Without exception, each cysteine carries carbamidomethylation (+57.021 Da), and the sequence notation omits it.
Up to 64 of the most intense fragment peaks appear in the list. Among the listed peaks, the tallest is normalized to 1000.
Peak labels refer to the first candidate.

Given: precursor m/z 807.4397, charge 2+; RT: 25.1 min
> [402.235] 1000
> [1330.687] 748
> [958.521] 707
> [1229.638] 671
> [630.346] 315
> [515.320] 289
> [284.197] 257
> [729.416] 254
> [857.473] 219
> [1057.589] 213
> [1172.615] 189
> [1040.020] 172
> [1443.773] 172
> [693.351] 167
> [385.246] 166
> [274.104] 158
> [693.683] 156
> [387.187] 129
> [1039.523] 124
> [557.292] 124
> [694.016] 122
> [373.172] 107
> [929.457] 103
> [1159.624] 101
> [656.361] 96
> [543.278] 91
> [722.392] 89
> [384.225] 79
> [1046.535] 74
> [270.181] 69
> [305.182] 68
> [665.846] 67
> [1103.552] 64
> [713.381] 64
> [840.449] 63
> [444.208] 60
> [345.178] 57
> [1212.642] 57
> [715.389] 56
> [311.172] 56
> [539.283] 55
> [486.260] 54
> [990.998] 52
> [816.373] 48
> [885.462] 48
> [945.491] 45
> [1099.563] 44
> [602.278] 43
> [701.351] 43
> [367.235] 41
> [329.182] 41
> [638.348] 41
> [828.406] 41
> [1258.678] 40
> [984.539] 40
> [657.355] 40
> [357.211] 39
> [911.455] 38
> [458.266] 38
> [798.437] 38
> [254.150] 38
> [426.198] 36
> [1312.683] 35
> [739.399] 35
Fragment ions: 274.104 is int. TGD | 284.197 is b3 | 305.182 is y3 | 311.172 is int. VTQ-H2O | 329.182 is int. VTQ | 367.235 is b4-H2O | 373.172 is int. TGDV | 384.225 is y4-H2O | 385.246 is b4 | 387.187 is int. ITGD | 402.235 is y4 | 444.208 is int. DVTQ | 515.320 is y5 | 539.283 is b6-H2O | 557.292 is b6 | 630.346 is y6 | 638.348 is b7-H2O | 656.361 is b7 | 665.846 is y13++ | 713.381 is y14-H2O++ | 722.392 is y14++ | 729.416 is y7 | 739.399 is b8-H2O | 798.437 is p-H2O++ | 840.449 is y8-NH3 | 857.473 is y8 | 885.462 is b9 | 958.521 is y9 | 984.539 is b10 | 1057.589 is y10 | 1099.563 is b11 | 1172.615 is y11 | 1212.642 is b12 | 1229.638 is y12 | 1312.683 is y13-H2O | 1330.687 is y13 | 1443.773 is y14
Hits:
#1 AVITGDVTQVDLPTGK - 0.99
Modified residues: none
Chemical formula: C70H120N18O25
Theoretical neutral mass: 1612.8672 Da
Backbone bonds with an ion: 12 of 15
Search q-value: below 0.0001
Protein match: PhoH-like protein (MXAN_4738, Q1D373)
Taxon: Myxococcus xanthus
Residues the ladder does not order: A1-V2, T14-K16
Probably mixed in: TAALVLTTEPATAEVK, 2+, precursor 807.95. Ions: 357.211 is b4 | 945.491 is y9 | 1046.535 is y10 | 1159.624 is y11

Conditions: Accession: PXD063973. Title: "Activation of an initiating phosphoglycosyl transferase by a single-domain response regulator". The sample was taken from Myxococcus xanthus DK 1622. Sample conditions: strain: DK1622 background; material: cells. The protease used was trypsin. Instrument = Orbitrap Exploris 480; fragmentation = HCD.